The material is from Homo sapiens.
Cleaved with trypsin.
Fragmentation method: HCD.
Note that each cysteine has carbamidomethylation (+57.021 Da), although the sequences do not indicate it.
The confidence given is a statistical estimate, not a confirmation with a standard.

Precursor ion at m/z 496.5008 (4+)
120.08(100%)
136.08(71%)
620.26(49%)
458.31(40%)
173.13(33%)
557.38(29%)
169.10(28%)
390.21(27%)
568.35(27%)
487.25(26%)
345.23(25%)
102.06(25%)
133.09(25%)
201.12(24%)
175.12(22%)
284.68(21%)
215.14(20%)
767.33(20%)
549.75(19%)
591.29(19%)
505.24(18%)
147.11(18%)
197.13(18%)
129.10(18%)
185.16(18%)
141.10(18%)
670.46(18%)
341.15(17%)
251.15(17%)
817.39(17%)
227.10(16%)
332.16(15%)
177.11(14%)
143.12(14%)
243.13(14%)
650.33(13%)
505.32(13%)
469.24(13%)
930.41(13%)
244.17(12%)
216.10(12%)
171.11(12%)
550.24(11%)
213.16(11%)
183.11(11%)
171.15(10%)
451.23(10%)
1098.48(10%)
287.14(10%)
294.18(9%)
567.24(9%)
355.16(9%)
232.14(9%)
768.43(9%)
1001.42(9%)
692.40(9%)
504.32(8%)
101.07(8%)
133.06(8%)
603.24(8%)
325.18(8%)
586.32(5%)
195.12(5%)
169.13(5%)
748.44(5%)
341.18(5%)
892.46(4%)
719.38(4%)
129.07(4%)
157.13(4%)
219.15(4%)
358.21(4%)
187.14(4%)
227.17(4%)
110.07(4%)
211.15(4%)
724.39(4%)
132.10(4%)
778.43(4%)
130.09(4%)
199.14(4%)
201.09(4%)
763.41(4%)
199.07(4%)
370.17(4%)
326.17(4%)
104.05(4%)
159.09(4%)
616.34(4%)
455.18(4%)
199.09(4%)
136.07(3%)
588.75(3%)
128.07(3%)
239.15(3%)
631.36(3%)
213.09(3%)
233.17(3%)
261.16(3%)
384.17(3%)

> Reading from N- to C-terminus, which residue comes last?
Arginine [R].

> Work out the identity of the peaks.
[(120.08, "F immonium"), (136.08, "Y immonium"), (620.26, "y5"), (173.13, "a2"), (390.21, "y3"), (487.25, "b5"), (201.12, "b2"), (175.12, "y1"), (767.33, "y6"), (549.75, "y9(2+)"), (505.24, "y4"), (332.16, "internal PAY"), (469.24, "b5-H2O"), (183.11, "b2-H2O"), (1098.48, "y9"), (287.14, "internal TNA"), (768.43, "b8-H2O"), (101.07, "Q immonium"), (603.24, "y5-NH3"), (586.32, "b6"), (384.17, "y6(2+)")]

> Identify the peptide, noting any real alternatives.
1) TVTNAVVTVPAYFN(deam)DSQR	near certain

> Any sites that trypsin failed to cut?
Missed sites: 0.

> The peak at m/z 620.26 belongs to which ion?
The signal at m/z 620.26 corresponds to y5, namely the last 5 residues (NDSQR), charge 1+.

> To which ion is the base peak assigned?
The ion at m/z 120.08 is F immonium, corresponding to the immonium ion of phenylalanine.

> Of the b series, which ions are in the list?
b2, b5 and b6.